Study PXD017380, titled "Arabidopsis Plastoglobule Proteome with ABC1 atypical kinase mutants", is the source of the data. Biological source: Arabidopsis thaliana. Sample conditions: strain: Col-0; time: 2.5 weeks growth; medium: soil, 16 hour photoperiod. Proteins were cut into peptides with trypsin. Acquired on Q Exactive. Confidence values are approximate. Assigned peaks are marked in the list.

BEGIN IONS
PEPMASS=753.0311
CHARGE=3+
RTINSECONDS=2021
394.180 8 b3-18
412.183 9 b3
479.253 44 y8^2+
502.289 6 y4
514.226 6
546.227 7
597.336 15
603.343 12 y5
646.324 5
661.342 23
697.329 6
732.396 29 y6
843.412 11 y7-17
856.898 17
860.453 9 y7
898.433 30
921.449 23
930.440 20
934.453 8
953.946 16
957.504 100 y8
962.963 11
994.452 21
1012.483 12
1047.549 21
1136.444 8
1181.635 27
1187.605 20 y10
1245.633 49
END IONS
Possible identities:
1. FTYISSNQEETPQETVIDR (high)
Mods: none | Formula: C97H149N25O37 | Monoisotopic mass: 2256.0546 Da | Explained intensity: 43% | Backbone bonds with an ion: 7 of 18 | Measured neutral mass: 2256.071 Da | Residues whose order the peaks leave open: F1-Y3, I4-E9, E10-T11, V16-R19